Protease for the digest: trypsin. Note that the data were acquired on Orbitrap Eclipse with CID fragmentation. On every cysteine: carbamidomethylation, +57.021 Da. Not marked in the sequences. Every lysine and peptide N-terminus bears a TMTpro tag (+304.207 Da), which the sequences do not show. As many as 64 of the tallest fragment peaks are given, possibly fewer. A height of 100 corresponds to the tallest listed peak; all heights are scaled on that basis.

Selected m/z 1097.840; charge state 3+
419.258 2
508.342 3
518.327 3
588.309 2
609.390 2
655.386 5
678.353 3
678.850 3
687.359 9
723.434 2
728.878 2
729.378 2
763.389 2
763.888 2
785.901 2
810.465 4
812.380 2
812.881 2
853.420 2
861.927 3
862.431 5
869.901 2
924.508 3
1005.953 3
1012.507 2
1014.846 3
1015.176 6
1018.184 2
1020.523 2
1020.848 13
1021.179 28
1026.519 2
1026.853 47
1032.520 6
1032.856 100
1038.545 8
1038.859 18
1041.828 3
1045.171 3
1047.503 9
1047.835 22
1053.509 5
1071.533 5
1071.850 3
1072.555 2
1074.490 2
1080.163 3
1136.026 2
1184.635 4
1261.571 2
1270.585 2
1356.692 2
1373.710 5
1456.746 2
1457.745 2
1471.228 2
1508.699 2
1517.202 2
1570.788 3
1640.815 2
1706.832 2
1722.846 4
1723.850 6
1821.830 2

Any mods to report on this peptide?
Yes; phosphorylation on S14 and phosphorylation on T15.

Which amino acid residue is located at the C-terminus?
Lysine [K].

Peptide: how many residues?
It contains 25 residues.

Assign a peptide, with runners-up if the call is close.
{"NVHGGSTNLGTNNS[+79.9663]T[+79.9663]PTHNNSNTGK": 0.98}

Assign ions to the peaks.
y2 = 508.342; y3 = 609.390; y4 = 723.434; y5 = 810.465; y6 = 924.508; y7 = 1038.545; y8++ = 588.309; y10 = 1373.710; y10++ = 687.359; b1 = 419.258; b2 = 518.327; b3 = 655.386; b9 = 1184.635; b12 = 1456.746; b12++ = 728.878; b13 = 1570.788; b13++ = 785.901; y10-NH3 = 1356.692; y10-H2O++ = 678.353; y10-NH3++ = 678.850; y12-H3PO4++ = 812.380; b12++ isotope = 729.378; y12-H3PO4++ isotope = 812.881; b12 isotope = 1457.745

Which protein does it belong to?
Bromodomain protein 2, putative (PF3D7_1212900, Q8I5S4), residues 422 to 446.

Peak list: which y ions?
y2, y3, y4, y5, y6, y7, y8 and y10.

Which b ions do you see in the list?
b1, b2, b3, b9, b12 and b13.

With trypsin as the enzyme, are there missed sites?
No, none.